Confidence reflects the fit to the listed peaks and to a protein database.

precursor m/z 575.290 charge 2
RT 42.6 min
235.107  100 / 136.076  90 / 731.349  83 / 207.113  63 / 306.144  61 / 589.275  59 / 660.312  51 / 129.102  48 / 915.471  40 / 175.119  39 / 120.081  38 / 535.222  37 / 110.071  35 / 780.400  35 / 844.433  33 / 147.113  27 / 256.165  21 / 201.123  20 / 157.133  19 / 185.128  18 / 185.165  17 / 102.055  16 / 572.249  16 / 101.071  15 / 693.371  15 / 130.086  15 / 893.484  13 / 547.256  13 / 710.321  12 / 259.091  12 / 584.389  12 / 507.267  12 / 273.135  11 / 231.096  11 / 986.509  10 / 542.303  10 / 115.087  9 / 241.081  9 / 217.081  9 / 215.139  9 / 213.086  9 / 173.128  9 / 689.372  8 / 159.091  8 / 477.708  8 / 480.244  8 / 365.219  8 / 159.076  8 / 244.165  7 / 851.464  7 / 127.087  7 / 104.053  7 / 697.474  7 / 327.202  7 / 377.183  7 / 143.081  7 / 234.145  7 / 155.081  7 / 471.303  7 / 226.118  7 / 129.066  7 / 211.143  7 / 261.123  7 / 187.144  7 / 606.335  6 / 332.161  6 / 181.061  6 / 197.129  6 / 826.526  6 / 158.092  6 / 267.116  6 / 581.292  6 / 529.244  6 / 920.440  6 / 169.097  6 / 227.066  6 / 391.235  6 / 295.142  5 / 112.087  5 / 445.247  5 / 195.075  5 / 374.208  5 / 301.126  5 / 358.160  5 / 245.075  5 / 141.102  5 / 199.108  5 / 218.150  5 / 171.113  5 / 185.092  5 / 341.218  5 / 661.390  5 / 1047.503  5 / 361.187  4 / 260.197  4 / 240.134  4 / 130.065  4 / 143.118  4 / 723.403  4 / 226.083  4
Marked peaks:
- 175.119: y_1 +R
- 361.187: y_3 +GE
- 589.275: y_5 +PM
- 295.142: y_5^2
- 660.312: y_6 +A
- 731.349: y_7 +A
- 844.433: y_8 +L
- 915.471: y_9 +A
- 986.509: y_10 +A
- 235.107: b_2 +YA
- 306.144: b_3 +A
- 158.092: y_1-NH3
- 572.249: y_5-NH3
- 207.113: a_2
- 115.087: internal AA-CO
- 141.102: internal AP-CO
- 143.081: internal AA
- 157.133: internal AL-CO
- 169.097: internal AP
- 185.128: internal AL
- 240.134: internal AAP
- 256.165: internal AAL
- 327.202: internal AALA
- 102.055: immonium E
- 104.053: immonium M
- 112.087: immonium R-NH3
- 136.076: immonium Y
First choice: YAALAAPMGER
Probability correct: 99%
Modified residues: none; Matched intensity: 51%; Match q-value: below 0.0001; Protein's organism: Drosophila melanogaster

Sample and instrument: Biological source: Drosophila melanogaster. Proteins were subjected to digestion with trypsin. Spectra were recorded on Q Exactive using HCD fragmentation.